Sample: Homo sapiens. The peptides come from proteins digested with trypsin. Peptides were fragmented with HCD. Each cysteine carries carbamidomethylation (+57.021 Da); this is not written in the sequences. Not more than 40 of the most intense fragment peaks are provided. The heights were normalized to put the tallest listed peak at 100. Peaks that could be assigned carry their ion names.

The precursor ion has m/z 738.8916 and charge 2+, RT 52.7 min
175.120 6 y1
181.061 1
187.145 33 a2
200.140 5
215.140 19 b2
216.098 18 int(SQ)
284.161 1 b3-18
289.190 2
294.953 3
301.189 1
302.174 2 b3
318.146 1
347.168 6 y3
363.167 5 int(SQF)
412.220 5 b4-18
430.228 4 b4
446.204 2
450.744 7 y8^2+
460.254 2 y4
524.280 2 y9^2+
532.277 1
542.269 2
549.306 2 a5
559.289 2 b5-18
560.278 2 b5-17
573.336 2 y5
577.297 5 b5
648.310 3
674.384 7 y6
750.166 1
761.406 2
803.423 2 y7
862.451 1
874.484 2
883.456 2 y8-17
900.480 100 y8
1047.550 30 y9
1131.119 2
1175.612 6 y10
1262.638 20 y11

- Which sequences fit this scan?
  TLSQFPETLLGDR 0.99

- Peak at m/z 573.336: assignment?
  The ion y5 accounts for m/z 573.336: the last 5 residues (LLGDR), charge 1+.

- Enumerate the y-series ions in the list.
  y1, y3, y4, y5, y6, y7, y8, y9, y10 and y11.